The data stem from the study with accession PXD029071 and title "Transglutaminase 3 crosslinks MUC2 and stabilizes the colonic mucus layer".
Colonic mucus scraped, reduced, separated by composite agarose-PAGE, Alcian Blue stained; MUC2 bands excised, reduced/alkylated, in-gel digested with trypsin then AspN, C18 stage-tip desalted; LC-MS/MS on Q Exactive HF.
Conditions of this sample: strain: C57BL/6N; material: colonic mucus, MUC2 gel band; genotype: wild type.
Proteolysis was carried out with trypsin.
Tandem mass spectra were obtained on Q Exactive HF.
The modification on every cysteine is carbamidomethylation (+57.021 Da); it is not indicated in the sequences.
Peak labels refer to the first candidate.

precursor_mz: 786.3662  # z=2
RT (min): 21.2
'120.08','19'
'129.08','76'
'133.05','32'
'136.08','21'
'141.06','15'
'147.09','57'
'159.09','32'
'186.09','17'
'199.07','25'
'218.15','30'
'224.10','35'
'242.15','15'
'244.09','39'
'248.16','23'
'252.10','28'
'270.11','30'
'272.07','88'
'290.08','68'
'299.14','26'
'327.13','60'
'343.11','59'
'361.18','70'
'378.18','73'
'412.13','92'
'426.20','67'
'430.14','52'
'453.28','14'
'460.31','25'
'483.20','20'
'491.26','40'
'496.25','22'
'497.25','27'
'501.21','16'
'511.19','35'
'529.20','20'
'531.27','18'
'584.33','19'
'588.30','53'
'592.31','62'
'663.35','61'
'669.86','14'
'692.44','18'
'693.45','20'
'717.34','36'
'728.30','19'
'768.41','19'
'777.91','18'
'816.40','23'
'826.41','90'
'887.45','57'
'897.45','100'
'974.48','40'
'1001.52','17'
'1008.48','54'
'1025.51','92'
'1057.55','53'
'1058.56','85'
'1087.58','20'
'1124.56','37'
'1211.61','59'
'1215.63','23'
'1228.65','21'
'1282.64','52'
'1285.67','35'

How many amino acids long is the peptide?
14 residues long.

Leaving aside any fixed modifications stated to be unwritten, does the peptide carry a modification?
No modification to report.

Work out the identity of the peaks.
136.08 -> imm. Y, 218.15 -> y2, 272.07 -> b2-H2O, 290.08 -> b2, 343.11 -> b3-H2O, 378.18 -> y3, 430.14 -> b4-H2O, 491.26 -> y4, 529.20 -> b5-H2O, 592.31 -> y5, 663.35 -> y6, 728.30 -> b7-H2O, 826.41 -> y7, 897.45 -> y8, 1008.48 -> y9-NH3, 1025.51 -> y9, 1124.56 -> y10, 1211.61 -> y11, 1282.64 -> y12

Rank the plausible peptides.
ECASVQAYATLCAK (secure)